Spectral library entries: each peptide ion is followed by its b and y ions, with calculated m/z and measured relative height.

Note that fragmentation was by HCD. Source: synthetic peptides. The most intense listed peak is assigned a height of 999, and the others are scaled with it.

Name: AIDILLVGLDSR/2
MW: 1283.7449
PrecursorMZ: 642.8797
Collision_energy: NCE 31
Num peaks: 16
175.119 60 y1
185.128 220 b2
262.151 460 y2
300.155 929 b3
377.178 90 y3
413.239 609 b4
490.262 130 y4
526.324 390 b5
547.283 999 y5
639.408 130 b6
646.352 839 y6
738.476 20 b7
759.436 919 y7
872.520 719 y8
985.604 130 y9
1100.631 390 y10

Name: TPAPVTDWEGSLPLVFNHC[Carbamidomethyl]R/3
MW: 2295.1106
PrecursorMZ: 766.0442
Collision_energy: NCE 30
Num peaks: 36
175.119 50 y1
199.108 210 b2
270.145 170 b3
293.629 30 y4++
335.150 70 y2
367.164 40 y5++
416.698 70 y6++
466.266 90 b5
472.209 80 y3
473.240 20 y7++
521.766 599 y8++
567.314 10 b6
578.308 40 y9++
586.251 150 y4
650.335 60 y11++
682.341 90 b7
714.856 30 y12++
733.320 440 y5
807.896 50 y13++
832.388 280 y6
865.409 40 y14++
868.420 120 b8
915.933 160 y15++
945.472 140 y7
965.467 40 y16++
997.463 50 b9
1013.994 210 y17++
1042.525 999 y8
1049.512 80 y18++
1054.484 40 b10
1141.516 70 b11
1155.609 50 y9
1242.641 10 y10
1254.600 70 b12
1299.663 90 y11
1428.705 20 y12

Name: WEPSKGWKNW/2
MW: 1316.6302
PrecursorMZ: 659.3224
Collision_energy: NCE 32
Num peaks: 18
205.097 100 y1
316.129 390 b2
319.140 130 y2
409.719 40 y6++
447.235 130 y3
453.235 50 y7++
501.761 729 y8++
557.277 120 b9++
566.283 30 y9++
628.309 30 b5
633.314 30 y4
690.336 120 y5
818.431 140 y6
871.410 40 b7
905.463 150 y7
1002.516 999 y8
1113.548 40 b9
1131.558 50 y9

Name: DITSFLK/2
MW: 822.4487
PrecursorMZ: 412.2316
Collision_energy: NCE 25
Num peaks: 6
147.113 42 y1
229.118 135 b2
260.197 52 y2
407.265 31 y3
494.297 104 y4
595.345 999 y5